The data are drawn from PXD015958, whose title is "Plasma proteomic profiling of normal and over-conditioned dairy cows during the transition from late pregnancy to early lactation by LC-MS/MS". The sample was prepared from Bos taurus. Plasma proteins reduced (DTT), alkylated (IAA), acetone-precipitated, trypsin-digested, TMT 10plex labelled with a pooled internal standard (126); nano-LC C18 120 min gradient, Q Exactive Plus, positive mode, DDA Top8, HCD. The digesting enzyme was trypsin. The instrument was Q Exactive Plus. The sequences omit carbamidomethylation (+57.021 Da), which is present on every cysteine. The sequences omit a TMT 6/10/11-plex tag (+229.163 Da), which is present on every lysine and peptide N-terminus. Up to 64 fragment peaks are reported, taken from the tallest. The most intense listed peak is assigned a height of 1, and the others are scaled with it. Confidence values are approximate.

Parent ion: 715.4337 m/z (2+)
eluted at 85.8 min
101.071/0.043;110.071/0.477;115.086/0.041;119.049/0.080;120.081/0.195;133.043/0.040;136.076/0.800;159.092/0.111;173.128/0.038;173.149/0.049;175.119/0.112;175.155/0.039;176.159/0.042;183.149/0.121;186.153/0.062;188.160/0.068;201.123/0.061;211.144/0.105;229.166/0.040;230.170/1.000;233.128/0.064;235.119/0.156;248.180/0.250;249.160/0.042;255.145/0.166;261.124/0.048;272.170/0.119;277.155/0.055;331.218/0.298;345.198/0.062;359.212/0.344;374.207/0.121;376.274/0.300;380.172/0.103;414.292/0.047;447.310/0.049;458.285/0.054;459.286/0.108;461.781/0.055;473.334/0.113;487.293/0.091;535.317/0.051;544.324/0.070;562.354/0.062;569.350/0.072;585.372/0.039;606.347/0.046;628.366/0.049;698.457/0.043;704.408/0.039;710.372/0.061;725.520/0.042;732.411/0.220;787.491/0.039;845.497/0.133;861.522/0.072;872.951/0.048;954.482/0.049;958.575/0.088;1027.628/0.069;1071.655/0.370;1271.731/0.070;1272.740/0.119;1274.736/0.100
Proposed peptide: EPLYILVTPR (0.99)
Formula: C65[13C]4H113N14[15N]O17 | Theoretical neutral mass: 1428.8543 Da | Intensity explained: 50% | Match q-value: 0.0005 | Source protein: Complement C3 (LOC528040, E1B805) | Position in protein: 22-31 | Taxon: Bos taurus | Precursor neutral mass: 1428.853 Da | Cleavage: one end was not made by the enzyme | Order taken from the database: P2-L3, V7-T8
Ions assigned: imm(Y) at 136.076, y1 at 175.119, whole tag at 230.170, y2-NH3 at 255.145, y2 at 272.170, a1 at 331.218, b1 at 359.212, internal PLY at 374.207, internal PLYI at 487.293, b3 at 569.350, y5 at 585.372, y6 at 698.457, b4 at 732.411, b5 at 845.497, y7 at 861.522, b6 at 958.575, y9 at 1071.655